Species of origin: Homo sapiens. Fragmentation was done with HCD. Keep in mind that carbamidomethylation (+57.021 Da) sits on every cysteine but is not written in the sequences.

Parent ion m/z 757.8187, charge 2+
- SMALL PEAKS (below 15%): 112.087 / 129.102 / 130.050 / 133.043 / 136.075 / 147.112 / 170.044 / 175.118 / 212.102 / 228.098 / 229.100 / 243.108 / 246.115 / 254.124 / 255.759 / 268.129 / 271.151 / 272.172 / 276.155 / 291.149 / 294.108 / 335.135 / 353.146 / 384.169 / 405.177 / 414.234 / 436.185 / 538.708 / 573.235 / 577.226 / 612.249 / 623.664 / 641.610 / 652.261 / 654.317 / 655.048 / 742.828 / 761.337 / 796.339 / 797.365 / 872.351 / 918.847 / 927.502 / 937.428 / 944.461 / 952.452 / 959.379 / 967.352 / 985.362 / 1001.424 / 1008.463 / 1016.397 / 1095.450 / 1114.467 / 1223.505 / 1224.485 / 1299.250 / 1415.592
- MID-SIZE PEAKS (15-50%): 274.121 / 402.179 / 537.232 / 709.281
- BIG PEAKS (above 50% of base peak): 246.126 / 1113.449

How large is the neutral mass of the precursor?
Neutral mass = 2 × (m/z − 1.00728) = 1513.623 Da.

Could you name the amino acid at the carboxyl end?
Lysine, symbol K.

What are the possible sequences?
CIQPGSYGDTCEK
Probability: 0.99

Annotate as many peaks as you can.
129.102 (y1-H2O); 133.043 (a1); 136.075 (Y immonium); 147.112 (y1); 246.126 (a2); 274.121 (b2); 276.155 (y2); 384.169 (b3-H2O); 402.179 (b3); 405.177 (PGSY internal); 436.185 (y3); 537.232 (y4); 577.226 (PGSYGD internal); 612.249 (y11-H2O++); 652.261 (y5); 709.281 (y6); 872.351 (y7); 959.379 (y8); 1016.397 (y9); 1113.449 (y10); 1223.505 (y11-H2O); 1224.485 (y11-NH3)